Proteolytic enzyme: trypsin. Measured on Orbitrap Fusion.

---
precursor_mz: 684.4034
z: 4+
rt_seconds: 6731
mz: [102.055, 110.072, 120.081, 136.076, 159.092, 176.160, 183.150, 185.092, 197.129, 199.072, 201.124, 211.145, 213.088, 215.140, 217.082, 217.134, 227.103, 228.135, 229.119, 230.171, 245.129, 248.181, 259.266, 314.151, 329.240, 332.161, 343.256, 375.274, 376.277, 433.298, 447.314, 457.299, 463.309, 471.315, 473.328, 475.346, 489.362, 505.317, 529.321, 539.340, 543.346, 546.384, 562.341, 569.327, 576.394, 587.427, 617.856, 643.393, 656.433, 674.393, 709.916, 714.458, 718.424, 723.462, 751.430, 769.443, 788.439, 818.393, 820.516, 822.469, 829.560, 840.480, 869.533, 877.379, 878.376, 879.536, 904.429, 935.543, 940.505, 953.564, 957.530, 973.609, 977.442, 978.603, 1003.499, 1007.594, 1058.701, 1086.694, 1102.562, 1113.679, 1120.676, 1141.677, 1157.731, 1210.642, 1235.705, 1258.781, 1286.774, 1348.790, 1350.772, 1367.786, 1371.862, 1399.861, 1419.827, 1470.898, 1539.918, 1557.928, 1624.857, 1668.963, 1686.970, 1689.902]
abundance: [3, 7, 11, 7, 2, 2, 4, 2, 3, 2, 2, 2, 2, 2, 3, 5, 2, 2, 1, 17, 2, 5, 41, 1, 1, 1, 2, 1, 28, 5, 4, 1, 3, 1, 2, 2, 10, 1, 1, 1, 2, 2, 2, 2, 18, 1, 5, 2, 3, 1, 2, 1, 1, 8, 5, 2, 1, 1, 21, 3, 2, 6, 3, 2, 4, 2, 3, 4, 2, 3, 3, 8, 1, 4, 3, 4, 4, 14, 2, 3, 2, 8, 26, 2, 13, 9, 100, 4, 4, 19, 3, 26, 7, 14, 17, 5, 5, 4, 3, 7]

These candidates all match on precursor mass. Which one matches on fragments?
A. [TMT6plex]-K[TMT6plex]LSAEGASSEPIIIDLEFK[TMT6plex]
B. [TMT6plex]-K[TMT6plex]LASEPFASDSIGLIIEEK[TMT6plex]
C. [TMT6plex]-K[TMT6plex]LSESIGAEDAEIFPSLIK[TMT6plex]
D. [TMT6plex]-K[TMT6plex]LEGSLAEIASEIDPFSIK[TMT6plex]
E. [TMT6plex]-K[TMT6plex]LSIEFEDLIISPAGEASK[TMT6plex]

Best fit: D

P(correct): 99%
Annotation:
376.277	y1
489.362	y2
576.394	y3
723.462	y4
820.516	y5
935.543	y6
587.427	b1
829.560	b3
973.609	b5
1086.694	b6
1157.731	b7
1286.774	b8
1399.861	b9
1470.898	b10
1557.928	b11
1686.970	b12
1539.918	b11-H2O
1668.963	b12-H2O
1058.701	a6
1258.781	a8
1371.862	a9
185.092	internal DP-CO
199.072	internal SE-H2O
201.124	internal SL
213.088	internal DP
217.082	internal SE
217.134	internal PF-CO
229.119	internal ID
245.129	internal PF
314.151	internal PFS-H2O
332.161	internal PFS
102.055	E immonium
120.081	F immonium
230.171	whole tag